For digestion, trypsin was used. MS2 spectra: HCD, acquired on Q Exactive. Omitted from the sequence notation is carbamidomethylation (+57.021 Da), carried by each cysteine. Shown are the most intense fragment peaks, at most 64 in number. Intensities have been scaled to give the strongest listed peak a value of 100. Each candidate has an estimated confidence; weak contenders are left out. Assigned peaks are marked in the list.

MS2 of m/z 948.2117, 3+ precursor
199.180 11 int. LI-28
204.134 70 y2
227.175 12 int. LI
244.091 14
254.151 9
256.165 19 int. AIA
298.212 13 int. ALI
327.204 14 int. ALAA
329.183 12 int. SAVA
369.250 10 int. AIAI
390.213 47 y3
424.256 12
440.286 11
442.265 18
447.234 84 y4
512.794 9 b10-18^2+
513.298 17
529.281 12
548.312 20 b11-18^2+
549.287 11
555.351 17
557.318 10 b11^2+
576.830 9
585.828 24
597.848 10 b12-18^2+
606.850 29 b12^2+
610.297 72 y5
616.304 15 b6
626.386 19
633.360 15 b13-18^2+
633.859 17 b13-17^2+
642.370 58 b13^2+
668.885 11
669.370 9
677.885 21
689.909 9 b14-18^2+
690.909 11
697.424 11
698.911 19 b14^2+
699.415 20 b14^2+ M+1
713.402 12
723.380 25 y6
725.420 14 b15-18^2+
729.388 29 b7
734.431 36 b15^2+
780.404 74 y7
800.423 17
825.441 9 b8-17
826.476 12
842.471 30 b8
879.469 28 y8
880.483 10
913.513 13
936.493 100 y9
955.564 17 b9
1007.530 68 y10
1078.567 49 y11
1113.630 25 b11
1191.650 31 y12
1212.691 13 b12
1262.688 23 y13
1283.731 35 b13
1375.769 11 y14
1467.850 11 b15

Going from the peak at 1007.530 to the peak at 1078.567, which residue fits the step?
Gap of 71.037 observed, consistent with residue mass 71.037 for alanine (A).

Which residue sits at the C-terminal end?
K, that is, lysine.

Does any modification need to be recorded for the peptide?
No, there is none to report.

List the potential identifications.
SKNNTALILSAVAIAIALAAGVGLYGWGK (99%)